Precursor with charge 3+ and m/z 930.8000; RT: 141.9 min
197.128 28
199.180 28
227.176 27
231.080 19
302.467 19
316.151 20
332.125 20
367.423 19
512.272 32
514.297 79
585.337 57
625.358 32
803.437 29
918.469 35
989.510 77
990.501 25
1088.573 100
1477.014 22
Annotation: 514.30 y4; 585.34 y5 +A; 803.44 y7 +FA; 918.47 y8 +D; 989.51 y9 +A; 1088.57 y10 +V; 197.13 b2 +PV; 512.27 b5 +TDV; 625.36 b6 +I; 316.15 internal VTD
Top candidate: PVTDVITDADNLTM(+15.99)TVVADFAAPIER
ID confidence: probable
Modifications: oxidation on M14
Molecular formula: C121H196N30O43S
Monoisotopic mass: 2789.3793 Da
Precursor mass error: -0.4 ppm
Explained intensity: 73%
Backbone bonds with an ion: 9 of 25
Neutral mass: 2789.378 Da
Residues the ladder does not order: P1-V2, T3-V5, T7-V16, F20-A21, P23-R26

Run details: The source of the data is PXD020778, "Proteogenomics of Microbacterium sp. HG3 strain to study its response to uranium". Sample: Microbacterium sp. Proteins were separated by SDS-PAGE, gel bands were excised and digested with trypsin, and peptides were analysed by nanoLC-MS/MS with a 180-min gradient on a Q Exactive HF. Recorded for this sample: strain: HG3. Peptides were produced with trypsin as the protease. Which instrument? Q Exactive HF.